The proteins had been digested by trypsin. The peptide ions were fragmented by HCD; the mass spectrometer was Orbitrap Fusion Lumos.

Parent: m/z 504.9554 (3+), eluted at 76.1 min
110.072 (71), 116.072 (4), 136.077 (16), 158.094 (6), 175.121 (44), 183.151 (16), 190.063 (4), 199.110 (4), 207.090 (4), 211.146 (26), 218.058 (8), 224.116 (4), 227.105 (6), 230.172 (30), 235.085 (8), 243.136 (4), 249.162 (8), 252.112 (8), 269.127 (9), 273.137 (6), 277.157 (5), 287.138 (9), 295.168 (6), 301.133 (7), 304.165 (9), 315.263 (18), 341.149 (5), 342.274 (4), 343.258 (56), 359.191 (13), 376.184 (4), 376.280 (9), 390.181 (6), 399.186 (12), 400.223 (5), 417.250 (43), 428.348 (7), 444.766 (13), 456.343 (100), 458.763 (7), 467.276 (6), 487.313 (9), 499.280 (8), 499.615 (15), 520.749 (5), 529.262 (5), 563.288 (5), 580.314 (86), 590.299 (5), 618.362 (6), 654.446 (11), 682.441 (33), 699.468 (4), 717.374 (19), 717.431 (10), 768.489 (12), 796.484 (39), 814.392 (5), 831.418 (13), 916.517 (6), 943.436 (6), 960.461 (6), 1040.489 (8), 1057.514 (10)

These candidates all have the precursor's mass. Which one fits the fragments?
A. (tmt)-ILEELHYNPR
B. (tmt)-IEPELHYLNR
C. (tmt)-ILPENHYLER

Candidate C. Matched fragment ions of the b and y series: 5 for A, 2 for B and 15 for C.

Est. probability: 0.99
What each peak is: [(110.072, "immonium H"), (136.077, "immonium Y"), (158.094, "y1-NH3+"), (175.121, "y1+"), (183.151, "internal LP-CO"), (199.110, "internal PE-CO"), (211.146, "internal LP"), (224.116, "internal NH-CO"), (227.105, "internal PE"), (230.172, "intact tag"), (243.136, "internal LE"), (249.162, "internal YL-CO"), (252.112, "internal NH"), (273.137, "internal HY-CO"), (277.157, "internal YL"), (287.138, "y2-NH3+"), (301.133, "internal HY"), (304.165, "y2+"), (315.263, "a1+"), (341.149, "internal PEN"), (343.258, "b1+"), (359.191, "y5++"), (400.223, "y3-NH3+"), (417.250, "y3+"), (428.348, "a2+"), (456.343, "b2+"), (458.763, "b6-NH3++"), (467.276, "b6++"), (499.280, "p-NH3+++"), (520.749, "y8-NH3++"), (529.262, "y8++"), (563.288, "y4-NH3+"), (580.314, "y4+"), (654.446, "a4+"), (682.441, "b4+"), (717.374, "y5+"), (768.489, "a5+"), (796.484, "b5+"), (814.392, "y6-NH3+"), (831.418, "y6+"), (916.517, "b6-NH3+"), (943.436, "y7-NH3+"), (960.461, "y7+"), (1040.489, "y8-NH3+"), (1057.514, "y8+")]